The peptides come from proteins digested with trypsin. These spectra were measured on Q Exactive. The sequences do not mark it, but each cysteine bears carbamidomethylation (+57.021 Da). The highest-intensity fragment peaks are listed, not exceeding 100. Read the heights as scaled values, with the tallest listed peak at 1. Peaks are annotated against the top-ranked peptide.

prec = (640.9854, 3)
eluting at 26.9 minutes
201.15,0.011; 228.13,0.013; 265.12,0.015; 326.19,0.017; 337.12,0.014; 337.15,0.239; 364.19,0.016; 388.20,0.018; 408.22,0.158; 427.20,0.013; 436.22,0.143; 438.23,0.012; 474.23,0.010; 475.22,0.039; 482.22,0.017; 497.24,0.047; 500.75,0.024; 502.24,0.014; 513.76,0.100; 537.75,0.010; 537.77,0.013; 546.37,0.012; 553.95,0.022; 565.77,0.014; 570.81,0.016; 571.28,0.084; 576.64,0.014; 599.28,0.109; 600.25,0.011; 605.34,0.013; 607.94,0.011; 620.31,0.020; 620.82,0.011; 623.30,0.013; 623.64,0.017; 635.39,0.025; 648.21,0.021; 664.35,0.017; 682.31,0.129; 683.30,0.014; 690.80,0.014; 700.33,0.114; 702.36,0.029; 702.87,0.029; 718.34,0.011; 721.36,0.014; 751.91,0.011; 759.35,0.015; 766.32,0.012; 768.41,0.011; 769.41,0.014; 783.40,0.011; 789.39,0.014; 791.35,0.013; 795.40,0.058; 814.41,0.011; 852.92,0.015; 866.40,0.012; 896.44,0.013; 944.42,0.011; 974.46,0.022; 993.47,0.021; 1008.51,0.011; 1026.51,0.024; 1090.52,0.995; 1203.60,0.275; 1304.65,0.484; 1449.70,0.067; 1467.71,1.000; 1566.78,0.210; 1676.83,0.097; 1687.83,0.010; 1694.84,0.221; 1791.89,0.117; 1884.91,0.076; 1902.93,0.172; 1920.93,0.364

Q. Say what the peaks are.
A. 993.47 = y8; 497.24 = y8²⁺; 1090.52 = y9 +P; 1203.60 = y10 +L; 1304.65 = y11 +T; 1467.71 = y12 +Y; 1566.78 = y13 +V; 1694.84 = y14 +Q; 1791.89 = y15 +P; 718.34 = b6; 1026.51 = y9-CH4SO; 1449.70 = y12-H2O; 1676.83 = y14-H2O; 337.15 = b3-H2O; 436.22 = b4-H2O; 599.28 = b5-H2O; 700.33 = b6-H2O; 814.41 = b7-NH3; 1008.51 = b9-NH3; 1920.93 = p

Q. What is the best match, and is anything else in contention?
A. EPQVYTLPPSREEM[Oxidation]TK
Confidence: confident, 99%

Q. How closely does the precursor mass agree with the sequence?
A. From the calculated m/z, 640.9839, an error of +2.3 ppm follows.

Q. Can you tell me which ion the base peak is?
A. The peak at m/z 1467.71 is assigned to y12, which represents the last 12 residues (YTLPPSREEMTK), charge 1+.